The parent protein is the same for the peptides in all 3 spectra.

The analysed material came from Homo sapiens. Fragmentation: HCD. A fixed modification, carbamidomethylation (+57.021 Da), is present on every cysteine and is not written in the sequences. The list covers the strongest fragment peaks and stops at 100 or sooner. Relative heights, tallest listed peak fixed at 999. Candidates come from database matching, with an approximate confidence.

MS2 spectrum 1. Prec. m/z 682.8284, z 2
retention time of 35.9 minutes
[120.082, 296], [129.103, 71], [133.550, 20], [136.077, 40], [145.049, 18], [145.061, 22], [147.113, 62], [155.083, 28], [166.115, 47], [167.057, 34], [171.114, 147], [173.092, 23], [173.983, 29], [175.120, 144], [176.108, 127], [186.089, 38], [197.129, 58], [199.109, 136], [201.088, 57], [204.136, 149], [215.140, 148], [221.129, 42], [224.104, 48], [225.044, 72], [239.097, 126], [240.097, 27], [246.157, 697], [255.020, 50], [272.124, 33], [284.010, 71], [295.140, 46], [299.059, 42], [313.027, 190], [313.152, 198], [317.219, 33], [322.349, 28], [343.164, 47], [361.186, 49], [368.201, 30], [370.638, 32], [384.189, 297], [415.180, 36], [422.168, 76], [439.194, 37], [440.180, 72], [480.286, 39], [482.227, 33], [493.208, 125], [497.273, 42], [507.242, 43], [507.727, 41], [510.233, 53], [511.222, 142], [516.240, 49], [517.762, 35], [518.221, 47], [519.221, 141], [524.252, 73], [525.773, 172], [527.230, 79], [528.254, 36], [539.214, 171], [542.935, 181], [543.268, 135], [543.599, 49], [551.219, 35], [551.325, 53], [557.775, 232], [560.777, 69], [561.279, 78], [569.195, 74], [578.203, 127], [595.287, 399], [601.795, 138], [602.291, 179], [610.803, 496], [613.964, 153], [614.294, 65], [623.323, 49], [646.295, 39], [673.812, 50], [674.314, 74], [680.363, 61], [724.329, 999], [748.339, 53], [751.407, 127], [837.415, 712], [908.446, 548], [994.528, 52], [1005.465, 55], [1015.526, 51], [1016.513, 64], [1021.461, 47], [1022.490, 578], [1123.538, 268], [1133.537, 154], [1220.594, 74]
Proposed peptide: GSPTNAIEAYDAR
Estimated probability: 99%
Peak identities:
m/z 136.077: imm(Y)
m/z 145.061: b2
m/z 171.114: int. PT-CO
m/z 173.092: int. EA-CO
m/z 175.120: y1
m/z 186.089: int. NA
m/z 199.109: int. PT
m/z 201.088: int. EA
m/z 224.104: b3-H2O
m/z 246.157: y2
m/z 295.140: int. PTN-H2O
m/z 313.152: int. PTN
m/z 343.164: b4
m/z 361.186: y3
m/z 384.189: int. PTNA
m/z 439.194: b5-H2O
m/z 440.180: b5-NH3
m/z 497.273: int. PTNAI
m/z 510.233: b6-H2O
m/z 511.222: b6-NH3
m/z 524.252: y4
m/z 595.287: y5
m/z 601.795: y11-H2O(2+)
m/z 602.291: y11-NH3(2+)
m/z 610.803: y11(2+)
m/z 623.323: b7-H2O
m/z 673.812: precursor-H2O(2+)
m/z 674.314: precursor-NH3(2+)
m/z 724.329: y6
m/z 837.415: y7
m/z 908.446: y8
m/z 1005.465: y9-NH3
m/z 1022.490: y9
m/z 1123.538: y10
m/z 1220.594: y11

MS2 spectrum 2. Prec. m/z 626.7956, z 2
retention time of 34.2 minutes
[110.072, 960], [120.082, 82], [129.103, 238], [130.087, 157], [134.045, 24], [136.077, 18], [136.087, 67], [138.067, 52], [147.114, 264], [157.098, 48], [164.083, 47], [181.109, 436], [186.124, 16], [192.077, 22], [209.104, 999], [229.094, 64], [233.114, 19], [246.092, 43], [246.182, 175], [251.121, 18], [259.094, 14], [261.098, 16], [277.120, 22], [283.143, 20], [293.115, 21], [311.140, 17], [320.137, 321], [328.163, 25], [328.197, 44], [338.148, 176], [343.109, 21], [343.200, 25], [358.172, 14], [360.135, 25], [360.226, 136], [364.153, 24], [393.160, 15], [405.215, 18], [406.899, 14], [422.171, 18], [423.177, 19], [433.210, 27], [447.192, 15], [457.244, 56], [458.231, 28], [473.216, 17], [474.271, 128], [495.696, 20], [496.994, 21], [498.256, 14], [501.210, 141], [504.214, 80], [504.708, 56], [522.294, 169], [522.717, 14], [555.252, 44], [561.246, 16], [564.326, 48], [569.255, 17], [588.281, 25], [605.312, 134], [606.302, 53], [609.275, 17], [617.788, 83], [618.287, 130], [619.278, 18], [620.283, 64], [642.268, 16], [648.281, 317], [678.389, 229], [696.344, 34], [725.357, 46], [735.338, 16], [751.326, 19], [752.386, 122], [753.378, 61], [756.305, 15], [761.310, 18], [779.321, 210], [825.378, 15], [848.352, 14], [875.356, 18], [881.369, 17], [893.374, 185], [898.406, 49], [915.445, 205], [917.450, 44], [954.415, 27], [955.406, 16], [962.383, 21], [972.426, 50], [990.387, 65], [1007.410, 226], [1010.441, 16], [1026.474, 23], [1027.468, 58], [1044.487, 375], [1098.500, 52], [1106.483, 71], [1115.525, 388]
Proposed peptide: HAEYFMNNVK
Estimated probability: 99%
Peak identities:
m/z 110.072: imm(H)
m/z 120.082: imm(F)
m/z 129.103: y1-H2O
m/z 130.087: y1-NH3
m/z 136.077: imm(Y)
m/z 147.114: y1
m/z 181.109: a2
m/z 209.104: b2
m/z 229.094: int. NN
m/z 246.092: int. MN
m/z 246.182: y2
m/z 293.115: int. EY
m/z 311.140: int. YF
m/z 320.137: b3-H2O
m/z 328.163: int. NNV
m/z 338.148: b3
m/z 343.200: y3-NH3
m/z 360.135: int. MNN
m/z 360.226: y3
m/z 364.153: int. AEY
m/z 393.160: int. FMN
m/z 447.192: b7(2+)
m/z 457.244: y4-NH3
m/z 458.231: y7(2+)
m/z 473.216: a4
m/z 474.271: y4
m/z 495.696: b8-NH3(2+)
m/z 501.210: b4
m/z 504.214: b8(2+)
m/z 588.281: y5-NH3
m/z 605.312: y5
m/z 617.788: precursor-H2O(2+)
m/z 618.287: precursor-NH3(2+)
m/z 620.283: a5
m/z 648.281: b5
m/z 751.326: a6
m/z 752.386: y6
m/z 761.310: b6-H2O
m/z 779.321: b6
m/z 875.356: b7-H2O
m/z 893.374: b7
m/z 915.445: y7
m/z 990.387: b8-NH3
m/z 1007.410: b8
m/z 1026.474: y8-H2O
m/z 1027.468: y8-NH3
m/z 1044.487: y8
m/z 1098.500: y9-NH3
m/z 1106.483: b9
m/z 1115.525: y9

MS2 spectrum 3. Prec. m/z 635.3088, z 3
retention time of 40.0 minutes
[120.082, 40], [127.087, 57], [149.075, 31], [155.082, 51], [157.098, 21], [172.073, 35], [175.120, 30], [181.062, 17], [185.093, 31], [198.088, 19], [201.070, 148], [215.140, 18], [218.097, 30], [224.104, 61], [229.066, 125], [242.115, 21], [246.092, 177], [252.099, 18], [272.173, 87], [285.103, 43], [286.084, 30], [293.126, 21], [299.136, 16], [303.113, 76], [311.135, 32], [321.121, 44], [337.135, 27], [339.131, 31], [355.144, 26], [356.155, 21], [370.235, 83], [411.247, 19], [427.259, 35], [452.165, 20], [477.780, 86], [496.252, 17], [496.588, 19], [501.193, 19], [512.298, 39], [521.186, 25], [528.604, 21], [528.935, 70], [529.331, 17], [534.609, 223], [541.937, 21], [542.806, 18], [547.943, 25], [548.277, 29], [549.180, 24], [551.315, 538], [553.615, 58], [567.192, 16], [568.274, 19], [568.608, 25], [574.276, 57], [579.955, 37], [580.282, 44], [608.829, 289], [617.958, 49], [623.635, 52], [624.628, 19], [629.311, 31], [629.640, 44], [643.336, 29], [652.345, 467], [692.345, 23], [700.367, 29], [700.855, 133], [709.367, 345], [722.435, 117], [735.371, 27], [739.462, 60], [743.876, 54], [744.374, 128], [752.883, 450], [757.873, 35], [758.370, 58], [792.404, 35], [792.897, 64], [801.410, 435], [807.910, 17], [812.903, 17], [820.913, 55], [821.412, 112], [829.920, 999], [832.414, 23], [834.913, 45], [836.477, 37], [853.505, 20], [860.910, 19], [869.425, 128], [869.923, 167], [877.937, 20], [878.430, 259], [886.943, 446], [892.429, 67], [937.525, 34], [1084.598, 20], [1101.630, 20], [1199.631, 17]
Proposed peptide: MNGPSNSDFTNPLTRPR
Estimated probability: 99%
Peak identities:
m/z 120.082: imm(F)
m/z 127.087: int. GP-CO
m/z 155.082: int. GP
m/z 157.098: int. PS-CO
m/z 172.073: int. NG
m/z 175.120: y1
m/z 185.093: int. PS
m/z 215.140: int. LT
m/z 218.097: a2
m/z 224.104: int. GPS-H2O
m/z 229.066: b2-NH3
m/z 242.115: int. GPS
m/z 246.092: b2
m/z 272.173: y2
m/z 285.103: b3-H2O
m/z 286.084: b3-NH3
m/z 299.136: int. PSN
m/z 303.113: b3
m/z 370.235: y6(2+)
m/z 411.247: y3-NH3
m/z 427.259: y7(2+)
m/z 477.780: y8(2+)
m/z 501.193: int. PSNSD
m/z 512.298: y4-NH3
m/z 534.609: y14(3+)
m/z 542.806: y9-NH3(2+)
m/z 551.315: y9(2+)
m/z 553.615: y15(3+)
m/z 608.829: y10(2+)
m/z 629.311: precursor-H2O(3+)
m/z 629.640: precursor-NH3(3+)
m/z 643.336: y11-H2O(2+)
m/z 652.345: y11(2+)
m/z 700.367: y12-H2O(2+)
m/z 700.855: y12-NH3(2+)
m/z 709.367: y12(2+)
m/z 722.435: y6-NH3
m/z 739.462: y6
m/z 743.876: y13-H2O(2+)
m/z 744.374: y13-NH3(2+)
m/z 752.883: y13(2+)
m/z 792.404: y14-H2O(2+)
m/z 792.897: y14-NH3(2+)
m/z 801.410: y14(2+)
m/z 820.913: y15-H2O(2+)
m/z 821.412: y15-NH3(2+)
m/z 829.920: y15(2+)
m/z 836.477: y7-NH3
m/z 853.505: y7
m/z 877.937: y16-H2O(2+)
m/z 878.430: y16-NH3(2+)
m/z 886.943: y16(2+)
m/z 937.525: y8-NH3
m/z 1084.598: y9-NH3
m/z 1101.630: y9
m/z 1199.631: y10-NH3

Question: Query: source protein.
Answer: Kelch-like protein 10 (KLHL10, Q6JEL2).

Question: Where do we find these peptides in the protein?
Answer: HAEYFMNNVK (235-244), MNGPSNSDFTNPLTRPR (271-287), GSPTNAIEAYDAR (302-314).

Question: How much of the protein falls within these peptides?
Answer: 7% coverage, from 40 of 608 residues.